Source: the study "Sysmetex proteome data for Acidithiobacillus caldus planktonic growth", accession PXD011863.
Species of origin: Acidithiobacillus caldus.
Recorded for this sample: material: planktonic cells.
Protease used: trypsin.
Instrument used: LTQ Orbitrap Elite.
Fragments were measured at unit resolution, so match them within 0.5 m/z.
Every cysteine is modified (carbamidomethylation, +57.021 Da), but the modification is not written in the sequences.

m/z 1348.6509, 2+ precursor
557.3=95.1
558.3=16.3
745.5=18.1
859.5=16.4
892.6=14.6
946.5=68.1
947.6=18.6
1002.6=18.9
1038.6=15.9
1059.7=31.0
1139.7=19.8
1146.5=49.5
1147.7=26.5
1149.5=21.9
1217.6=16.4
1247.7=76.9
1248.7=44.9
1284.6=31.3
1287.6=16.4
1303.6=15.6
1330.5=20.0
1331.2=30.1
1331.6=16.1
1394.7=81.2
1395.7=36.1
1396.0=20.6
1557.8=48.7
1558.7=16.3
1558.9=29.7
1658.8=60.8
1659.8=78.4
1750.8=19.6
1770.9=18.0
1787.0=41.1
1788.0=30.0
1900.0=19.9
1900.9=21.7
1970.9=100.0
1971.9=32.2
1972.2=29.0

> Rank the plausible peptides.
- YGSSSMIALQTYFTSLSNGMPVDVK (confidence 99%)

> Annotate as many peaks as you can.
y18+	1970.9
y5+	557.3
y13+	1394.7
y12+	1247.7
y9+	946.5
y15+	1658.8
y11+	1146.5
y14+	1557.8
y12+ 13C	1248.7
y16+	1787.0
y13+ 13C	1395.7
y18+ 13C	1971.9
b12-H2O+	1284.6
y10+	1059.7
y16+ 13C	1788.0
y11+ 13C	1147.7
y17+ 13C	1900.9
y17+	1900.0
b11+	1139.7
b16+	1750.8
y9+ 13C	947.6
y7+	745.5
y8+	859.5
y14+ 13C	1558.7
y5+ 13C	558.3
b10+	1038.6
b9-H2O+	892.6

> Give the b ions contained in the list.
b10, b11 and b16.